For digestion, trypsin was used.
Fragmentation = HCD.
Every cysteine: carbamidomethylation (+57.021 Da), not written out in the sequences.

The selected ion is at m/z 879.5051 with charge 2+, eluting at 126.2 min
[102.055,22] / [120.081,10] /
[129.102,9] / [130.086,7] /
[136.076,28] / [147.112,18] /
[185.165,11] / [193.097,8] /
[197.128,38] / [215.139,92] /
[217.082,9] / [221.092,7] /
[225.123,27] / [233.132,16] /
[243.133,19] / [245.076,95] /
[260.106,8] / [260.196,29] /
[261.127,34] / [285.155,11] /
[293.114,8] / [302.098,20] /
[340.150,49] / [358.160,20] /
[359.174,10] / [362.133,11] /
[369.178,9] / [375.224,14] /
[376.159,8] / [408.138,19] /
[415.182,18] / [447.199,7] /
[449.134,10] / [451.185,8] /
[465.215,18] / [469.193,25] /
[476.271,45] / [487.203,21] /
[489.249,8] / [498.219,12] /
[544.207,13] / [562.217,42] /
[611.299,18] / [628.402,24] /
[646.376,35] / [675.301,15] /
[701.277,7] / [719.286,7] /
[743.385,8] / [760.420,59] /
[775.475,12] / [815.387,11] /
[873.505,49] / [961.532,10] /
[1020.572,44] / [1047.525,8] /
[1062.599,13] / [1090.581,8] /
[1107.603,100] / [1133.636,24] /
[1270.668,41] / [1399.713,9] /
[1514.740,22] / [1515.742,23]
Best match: LVQNGIATWFPLAVTK
Posterior probability: 75%
Could also be: none
Annotated peaks: imm. F (120.081) | y1-H2O (129.102) | y1-NH3 (130.086) | y1 (147.112) | a2 (185.165) | y6 (628.402) | y7 (775.475) | y9 (1062.599) | y10 (1133.636)